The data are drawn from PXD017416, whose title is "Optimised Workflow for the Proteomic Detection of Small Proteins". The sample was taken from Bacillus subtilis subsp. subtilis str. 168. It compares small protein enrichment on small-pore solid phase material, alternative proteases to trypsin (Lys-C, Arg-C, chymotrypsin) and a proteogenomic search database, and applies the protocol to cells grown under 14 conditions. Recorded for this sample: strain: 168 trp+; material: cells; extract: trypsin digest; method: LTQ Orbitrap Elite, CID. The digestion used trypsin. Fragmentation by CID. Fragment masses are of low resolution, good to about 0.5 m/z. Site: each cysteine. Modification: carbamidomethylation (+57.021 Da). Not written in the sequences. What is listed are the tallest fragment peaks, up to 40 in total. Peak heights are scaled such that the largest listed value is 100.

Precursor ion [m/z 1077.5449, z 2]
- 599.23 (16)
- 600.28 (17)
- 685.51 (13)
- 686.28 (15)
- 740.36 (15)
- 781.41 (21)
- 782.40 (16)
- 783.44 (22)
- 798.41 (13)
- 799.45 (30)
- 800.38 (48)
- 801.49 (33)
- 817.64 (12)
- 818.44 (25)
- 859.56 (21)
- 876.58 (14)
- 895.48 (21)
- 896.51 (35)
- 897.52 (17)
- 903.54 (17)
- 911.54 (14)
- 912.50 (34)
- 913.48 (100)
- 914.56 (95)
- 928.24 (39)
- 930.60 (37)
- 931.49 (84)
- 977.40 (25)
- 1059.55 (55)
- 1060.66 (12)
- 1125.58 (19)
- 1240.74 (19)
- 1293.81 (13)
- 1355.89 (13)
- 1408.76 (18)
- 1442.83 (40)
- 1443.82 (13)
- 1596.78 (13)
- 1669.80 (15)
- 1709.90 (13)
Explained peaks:
ion	m/z
y8	859.56
y10	1125.58
y11	1240.74
y12	1355.89
y13	1442.83
y15	1669.80
y17^2	928.24
b6	599.23
b8	799.45
b15	1596.78
b16	1709.90
b8-H2O	781.41
b9-H2O	896.51
y13+i	1443.82
Top candidate: VTVGQNLSDDEHSDVLGQLK - good, 90%
Modified residues: none
Intensity explained: 28%
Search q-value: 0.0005
Source protein: Putative phosphoesterase YjcG (yjcG, O31629)